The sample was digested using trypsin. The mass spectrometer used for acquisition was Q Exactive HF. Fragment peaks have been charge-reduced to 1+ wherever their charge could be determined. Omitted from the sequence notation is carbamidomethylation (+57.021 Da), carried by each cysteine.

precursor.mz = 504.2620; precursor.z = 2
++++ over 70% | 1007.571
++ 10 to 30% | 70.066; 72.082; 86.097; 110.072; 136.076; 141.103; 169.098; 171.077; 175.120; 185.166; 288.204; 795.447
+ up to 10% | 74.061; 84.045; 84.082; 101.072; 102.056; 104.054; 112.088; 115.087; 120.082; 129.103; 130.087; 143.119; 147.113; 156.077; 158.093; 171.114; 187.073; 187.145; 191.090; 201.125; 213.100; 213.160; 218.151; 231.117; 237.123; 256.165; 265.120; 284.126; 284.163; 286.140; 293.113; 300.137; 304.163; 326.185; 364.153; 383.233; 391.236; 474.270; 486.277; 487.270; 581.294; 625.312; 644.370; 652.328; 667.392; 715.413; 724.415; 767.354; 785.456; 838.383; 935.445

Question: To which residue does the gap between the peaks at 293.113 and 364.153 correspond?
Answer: The spacing comes out at 71.040. That corresponds to alanine (A), residue mass 71.037.

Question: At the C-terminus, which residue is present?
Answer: Arginine, written R.

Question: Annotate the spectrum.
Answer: 175.120 [y1], 86.097 [imm L/I], 136.076 [imm Y], 72.082 [imm V], 288.204 [y2], 715.413 [y7], 265.120 [a2], 286.140 [int(VAD)], 293.113 [b2], 158.093 [y1-NH3], 644.370 [y6], 112.088 [imm R-NH3], 102.056 [imm E], 84.045 [imm E-H2O], 364.153 [b3], 474.270 [y4]

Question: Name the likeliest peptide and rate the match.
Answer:
1. YEAAVADLR: very strong

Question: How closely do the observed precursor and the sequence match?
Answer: Error +1.1 ppm vs. calculated m/z 504.2615.

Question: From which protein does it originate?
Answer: GDSL-like Lipase/Acylhydrolase (SRIMR7_05755, A0ABY3YUD8), residues 106 to 114.

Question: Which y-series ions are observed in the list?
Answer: y1, y2, y4, y6 and y7.

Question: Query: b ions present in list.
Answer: b2 and b3.